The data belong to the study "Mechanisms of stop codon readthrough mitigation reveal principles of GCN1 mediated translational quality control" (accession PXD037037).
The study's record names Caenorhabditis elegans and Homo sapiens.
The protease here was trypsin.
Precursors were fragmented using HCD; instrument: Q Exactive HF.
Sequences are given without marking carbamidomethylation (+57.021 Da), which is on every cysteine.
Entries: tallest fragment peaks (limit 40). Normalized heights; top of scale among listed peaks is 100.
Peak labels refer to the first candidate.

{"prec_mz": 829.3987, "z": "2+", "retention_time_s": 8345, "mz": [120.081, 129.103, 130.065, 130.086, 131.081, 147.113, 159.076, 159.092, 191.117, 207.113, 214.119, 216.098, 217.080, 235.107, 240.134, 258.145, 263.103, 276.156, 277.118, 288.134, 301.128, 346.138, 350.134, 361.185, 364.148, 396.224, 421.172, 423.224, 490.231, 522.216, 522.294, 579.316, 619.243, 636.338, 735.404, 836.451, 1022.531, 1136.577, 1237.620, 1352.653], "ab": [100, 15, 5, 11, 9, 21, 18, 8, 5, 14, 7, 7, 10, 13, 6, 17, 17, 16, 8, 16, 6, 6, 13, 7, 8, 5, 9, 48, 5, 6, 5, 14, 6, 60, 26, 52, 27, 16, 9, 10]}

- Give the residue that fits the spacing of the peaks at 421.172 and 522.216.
  The separation is 101.044, consistent with threonine (T) at residue mass 101.048.

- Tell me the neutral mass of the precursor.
  It is 1656.783 Da, since (m/z − 1.00728) × 2 gives that value.

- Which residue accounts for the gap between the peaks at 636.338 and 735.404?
  Between the peaks lies a gap of 99.066, matching valine (V), for which the residue mass is 99.068.

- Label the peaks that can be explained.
    147.113 y1 +K
  276.156 y2 +E
  423.224 y3 +F
  522.294 y4 +V
  579.316 y5 +G
  636.338 y6 +G
  735.404 y7 +V
  836.451 y8 +T
  1022.531 y9 +W
  1136.577 y10 +N
  1237.620 y11 +T
  1352.653 y12 +D
  159.076 b2 +AS
  421.172 b4 +FD
  522.216 b5 +T
  129.103 y1-H2O
  130.086 y1-NH3
  258.145 y2-H2O
  288.134 b3-H2O
  619.243 b6-NH3
  131.081 a2
  207.113 int SF-CO
  214.119 int VGG
  216.098 int TN
  217.080 int DT
  235.107 int SF
  263.103 int FD
  277.118 int FE
  301.128 int NW
  346.138 int FDT-H2O
  350.134 int SFD
  361.185 int GGVF
  364.148 int FDT
  120.081 imm(F)
  159.092 imm(W)

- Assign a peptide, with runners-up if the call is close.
  1. ASFDTNWTVGGVFEK (0.99)

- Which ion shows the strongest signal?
  The peak at m/z 120.081 is imm(F): the immonium ion of phenylalanine.